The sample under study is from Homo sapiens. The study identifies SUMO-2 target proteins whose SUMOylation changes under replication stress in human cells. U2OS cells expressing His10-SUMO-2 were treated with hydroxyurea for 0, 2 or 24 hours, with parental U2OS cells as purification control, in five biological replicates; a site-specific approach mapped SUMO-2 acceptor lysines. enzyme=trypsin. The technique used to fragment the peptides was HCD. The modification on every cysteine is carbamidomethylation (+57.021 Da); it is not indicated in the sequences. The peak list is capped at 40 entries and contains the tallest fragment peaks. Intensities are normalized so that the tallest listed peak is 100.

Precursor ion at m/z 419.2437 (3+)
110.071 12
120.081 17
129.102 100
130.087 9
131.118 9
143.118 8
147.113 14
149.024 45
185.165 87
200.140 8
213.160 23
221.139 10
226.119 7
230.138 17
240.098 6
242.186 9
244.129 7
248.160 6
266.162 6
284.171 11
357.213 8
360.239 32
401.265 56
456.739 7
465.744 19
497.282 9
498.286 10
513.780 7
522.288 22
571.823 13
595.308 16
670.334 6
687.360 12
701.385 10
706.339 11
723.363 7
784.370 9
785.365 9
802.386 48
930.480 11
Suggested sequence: LVIKN[+0.9840]QQFHK [0.95]
Mass error: +0.6 ppm | Matched intensity: 60% | Bond coverage: 7 of 9 | Protein: Non-POU domain-containing octamer-binding protein (NONO, Q15233) | Location: 240-249 | Order taken from the database: Q6-F8
Peak assignments: 129.102 y1-H2O | 185.165 a2 | 802.386 y6 | 213.160 b2 | 522.288 y8 2+ | 465.744 y7 2+ | 120.081 imm(F) | 147.113 y1 | 571.823 y9 2+ | 687.360 y5 | 110.071 imm(H) | 284.171 y2 | 930.480 y7 | 785.365 y6-NH3 | 242.186 internal-IK | 130.087 y1-NH3 | 357.213 internal-IKN[+0.9840] | 244.129 internal-KN[+0.9840] | 670.334 y5-NH3 | 266.162 y2-H2O